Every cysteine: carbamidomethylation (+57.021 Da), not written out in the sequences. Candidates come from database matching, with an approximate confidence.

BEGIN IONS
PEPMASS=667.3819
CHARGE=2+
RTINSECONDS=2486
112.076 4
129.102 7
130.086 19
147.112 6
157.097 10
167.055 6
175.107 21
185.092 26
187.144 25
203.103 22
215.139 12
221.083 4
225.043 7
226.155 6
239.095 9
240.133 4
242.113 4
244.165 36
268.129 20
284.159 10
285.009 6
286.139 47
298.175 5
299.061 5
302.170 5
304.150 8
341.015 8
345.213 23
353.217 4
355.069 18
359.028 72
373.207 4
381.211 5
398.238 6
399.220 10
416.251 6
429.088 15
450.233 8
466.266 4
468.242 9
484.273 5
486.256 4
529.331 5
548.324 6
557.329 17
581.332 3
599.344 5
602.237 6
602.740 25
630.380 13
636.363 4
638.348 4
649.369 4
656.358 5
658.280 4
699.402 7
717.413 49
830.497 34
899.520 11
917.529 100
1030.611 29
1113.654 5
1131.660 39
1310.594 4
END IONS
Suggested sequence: TTTLSLSTLATPK (99%)
Explained intensity: 68%
Source protein: Ephrin-B2 (EFNB2, P52799)
Species: Homo sapiens
Order taken from the database: none
Matched peaks: 129.102 -> y1-H2O | 130.086 -> y1-NH3 | 147.112 -> y1 | 175.107 -> a2 | 185.092 -> b2-H2O | 187.144 -> internal TL-CO | 203.103 -> b2 | 215.139 -> internal TL | 226.155 -> y2-H2O | 244.165 -> y2 | 284.159 -> internal TLS-H2O | 286.139 -> b3-H2O | 302.170 -> internal TLS | 304.150 -> b3 | 345.213 -> y3 | 373.207 -> internal STLA | 398.238 -> y4-H2O | 399.220 -> b4-H2O | 416.251 -> y4 | 486.256 -> b5-H2O | 529.331 -> y5 | 557.329 -> y11-H2O 2+ | 599.344 -> b6-H2O | 630.380 -> y6 | 699.402 -> y7-H2O | 717.413 -> y7 | 830.497 -> y8 | 899.520 -> y9-H2O | 917.529 -> y9 | 1030.611 -> y10 | 1113.654 -> y11-H2O | 1131.660 -> y11

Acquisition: Sample organism: Homo sapiens. MS/MS fragmentation: HCD.